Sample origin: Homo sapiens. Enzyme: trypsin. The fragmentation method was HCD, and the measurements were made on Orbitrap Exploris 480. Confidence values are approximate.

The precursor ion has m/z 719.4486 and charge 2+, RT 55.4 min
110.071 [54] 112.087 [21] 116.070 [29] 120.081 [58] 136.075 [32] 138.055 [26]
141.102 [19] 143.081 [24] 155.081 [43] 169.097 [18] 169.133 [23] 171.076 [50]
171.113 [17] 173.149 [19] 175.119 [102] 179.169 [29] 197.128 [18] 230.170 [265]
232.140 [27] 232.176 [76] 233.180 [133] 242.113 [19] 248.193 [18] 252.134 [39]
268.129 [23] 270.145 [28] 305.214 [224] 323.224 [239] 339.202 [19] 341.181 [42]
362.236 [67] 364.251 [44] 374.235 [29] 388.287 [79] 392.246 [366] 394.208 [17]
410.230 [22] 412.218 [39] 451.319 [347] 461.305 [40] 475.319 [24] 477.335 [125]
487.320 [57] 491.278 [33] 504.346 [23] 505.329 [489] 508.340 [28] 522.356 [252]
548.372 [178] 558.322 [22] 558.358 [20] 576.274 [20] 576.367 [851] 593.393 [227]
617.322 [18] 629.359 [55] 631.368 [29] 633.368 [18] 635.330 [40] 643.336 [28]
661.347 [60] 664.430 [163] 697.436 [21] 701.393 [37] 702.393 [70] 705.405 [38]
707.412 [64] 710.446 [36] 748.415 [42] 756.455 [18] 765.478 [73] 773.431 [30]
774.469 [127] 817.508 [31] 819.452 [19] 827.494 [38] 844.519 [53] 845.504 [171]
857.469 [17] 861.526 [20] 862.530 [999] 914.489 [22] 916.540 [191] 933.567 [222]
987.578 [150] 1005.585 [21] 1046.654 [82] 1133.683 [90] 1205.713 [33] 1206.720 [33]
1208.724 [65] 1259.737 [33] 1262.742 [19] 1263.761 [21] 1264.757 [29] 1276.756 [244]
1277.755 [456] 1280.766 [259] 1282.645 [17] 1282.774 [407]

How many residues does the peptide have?
A total of 9 residues.

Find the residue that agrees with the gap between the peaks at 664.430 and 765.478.
Taking the difference yields 101.048, in agreement with threonine (T), residue mass 101.048.

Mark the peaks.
[(451.319, "y1"), (522.356, "y2"), (593.393, "y3"), (664.430, "y4"), (765.478, "y5"), (862.530, "y6"), (933.567, "y7"), (1046.654, "y8"), (392.246, "b1"), (505.329, "b2"), (576.367, "b3"), (774.469, "b5"), (845.504, "b6"), (916.540, "b7"), (987.578, "b8"), (504.346, "y2-H2O"), (374.235, "y5-H2O++"), (844.519, "y6-H2O"), (487.320, "b2-H2O"), (558.358, "b3-H2O"), (756.455, "b5-H2O"), (827.494, "b6-H2O"), (364.251, "a1"), (477.335, "a2"), (548.372, "a3"), (817.508, "a6"), (710.446, "precursor-H2O++"), (141.102, "AP-CO internal"), (143.081, "AA internal"), (169.097, "AP internal"), (252.134, "APT-H2O internal"), (270.145, "APT internal"), (341.181, "APTA internal"), (412.218, "PTAAA internal"), (305.214, "cleaved tag")]

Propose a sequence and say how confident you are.
(+304.21)-SLAPTAAAK(+304.21)
Confidence in the match: 0.99

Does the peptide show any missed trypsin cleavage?
Missed cleavages: none.

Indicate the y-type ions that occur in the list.
y1, y2, y3, y4, y5, y6, y7 and y8.

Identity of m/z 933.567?
m/z 933.567 represents y7, namely the last 7 residues (APTAAAK), charge 1+.

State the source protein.
Inter-alpha-trypsin inhibitor heavy chain H2 (ITIH2, P19823), residues 597 to 605.